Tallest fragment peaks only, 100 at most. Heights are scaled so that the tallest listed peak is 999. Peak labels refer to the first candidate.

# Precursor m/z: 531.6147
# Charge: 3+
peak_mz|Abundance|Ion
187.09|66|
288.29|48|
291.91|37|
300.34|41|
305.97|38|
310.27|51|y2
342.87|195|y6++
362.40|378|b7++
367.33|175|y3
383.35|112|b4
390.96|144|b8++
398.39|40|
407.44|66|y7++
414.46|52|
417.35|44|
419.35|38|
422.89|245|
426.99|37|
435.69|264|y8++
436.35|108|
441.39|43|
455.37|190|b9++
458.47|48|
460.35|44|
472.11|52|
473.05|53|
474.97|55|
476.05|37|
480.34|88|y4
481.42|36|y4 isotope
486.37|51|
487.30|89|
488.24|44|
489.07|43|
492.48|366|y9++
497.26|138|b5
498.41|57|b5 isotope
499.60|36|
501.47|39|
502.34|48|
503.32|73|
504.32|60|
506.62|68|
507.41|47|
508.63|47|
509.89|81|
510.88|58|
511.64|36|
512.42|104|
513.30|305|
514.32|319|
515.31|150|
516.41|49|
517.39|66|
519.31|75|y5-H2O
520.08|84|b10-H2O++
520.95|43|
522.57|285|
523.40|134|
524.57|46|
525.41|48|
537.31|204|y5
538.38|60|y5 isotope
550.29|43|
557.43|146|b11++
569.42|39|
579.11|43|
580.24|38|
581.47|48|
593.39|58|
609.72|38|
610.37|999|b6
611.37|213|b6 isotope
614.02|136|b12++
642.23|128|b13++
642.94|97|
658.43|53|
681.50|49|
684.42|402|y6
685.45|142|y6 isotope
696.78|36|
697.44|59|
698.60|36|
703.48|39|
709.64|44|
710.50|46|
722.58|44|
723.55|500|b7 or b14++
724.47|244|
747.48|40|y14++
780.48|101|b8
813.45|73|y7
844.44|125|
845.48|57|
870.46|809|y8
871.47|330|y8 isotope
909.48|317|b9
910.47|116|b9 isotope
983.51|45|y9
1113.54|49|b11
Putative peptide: VPADNILGEFGLGYK (very high)
Intensity explained: 60%; Backbone bonds with an ion: 11 of 14; Taxon: Magallana gigas; Precursor neutral mass: 1591.822 Da; Order not fixed by the main ion series: P2-D4, Y14-K15

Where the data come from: The biological source of the sample is Magallana gigas. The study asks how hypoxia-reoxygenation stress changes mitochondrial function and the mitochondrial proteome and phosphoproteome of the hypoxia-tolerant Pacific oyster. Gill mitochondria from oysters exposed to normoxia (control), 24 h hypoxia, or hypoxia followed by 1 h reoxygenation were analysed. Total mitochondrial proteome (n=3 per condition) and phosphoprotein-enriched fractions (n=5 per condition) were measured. The sample: material: gill mitochondria; extract: phosphoprotein-enriched mitochondrial proteins. Digested with trypsin. Fragment tolerance: 0.5 m/z.